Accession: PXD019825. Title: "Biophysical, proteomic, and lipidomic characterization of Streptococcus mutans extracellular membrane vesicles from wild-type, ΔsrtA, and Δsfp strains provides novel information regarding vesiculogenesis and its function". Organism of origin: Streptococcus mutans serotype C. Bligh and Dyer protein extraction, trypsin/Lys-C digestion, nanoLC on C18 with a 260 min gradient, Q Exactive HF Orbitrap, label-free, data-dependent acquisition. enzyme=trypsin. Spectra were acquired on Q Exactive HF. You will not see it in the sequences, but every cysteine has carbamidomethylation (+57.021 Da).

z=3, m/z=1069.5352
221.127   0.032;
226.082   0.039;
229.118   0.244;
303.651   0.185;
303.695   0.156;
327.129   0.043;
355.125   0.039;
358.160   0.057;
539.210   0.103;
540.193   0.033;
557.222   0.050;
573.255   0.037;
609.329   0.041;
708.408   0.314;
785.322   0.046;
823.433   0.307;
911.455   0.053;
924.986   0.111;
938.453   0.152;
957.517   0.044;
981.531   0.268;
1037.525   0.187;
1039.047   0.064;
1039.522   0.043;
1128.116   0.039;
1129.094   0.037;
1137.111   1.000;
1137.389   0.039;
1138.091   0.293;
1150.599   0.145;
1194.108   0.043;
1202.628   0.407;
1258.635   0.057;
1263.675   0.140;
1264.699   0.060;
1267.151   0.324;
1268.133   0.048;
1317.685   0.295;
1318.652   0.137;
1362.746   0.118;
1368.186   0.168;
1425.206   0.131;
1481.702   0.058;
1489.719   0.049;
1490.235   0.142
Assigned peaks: y5 = 609.329; y6 = 708.408; y7 = 823.433; y8 = 938.453; y9 = 1037.525; y10 = 1150.599; y11 = 1263.675; y12 = 1362.746; y16 2+ = 924.986; y17 2+ = 981.531; y18 2+ = 1039.047; y20 2+ = 1137.111; y21 2+ = 1202.628; y22 2+ = 1267.151; y23 2+ = 1317.685; y24 2+ = 1368.186; y25 2+ = 1425.206; y26 2+ = 1489.719; b2 = 229.118; b3 = 358.160; b5 = 573.255; y20-H2O 2+ = 1128.116; y21-NH3 2+ = 1194.108; y22-NH3 2+ = 1258.635; b7-H2O = 785.322
Peptide: VEENTTEMPVDITNRDVILVDDVLYTGR
Estimated confidence: 99%
Lower-ranked matches: -
Modified residues: none | Calculated monoisotopic mass: 3205.5813 Da | Precursor error: +0.8 ppm | Explained intensity: 74% | Backbone bonds with an ion: 18 of 27 | Protein match: Bifunctional protein PyrR (pyrR, Q8DUP7) | Protein positions: 77-104 | Organism: Streptococcus mutans | Neutral mass: 3205.584 Da | Order not fixed by the main ion series: V1-E2, P9-V10, T13-D16, L24-R28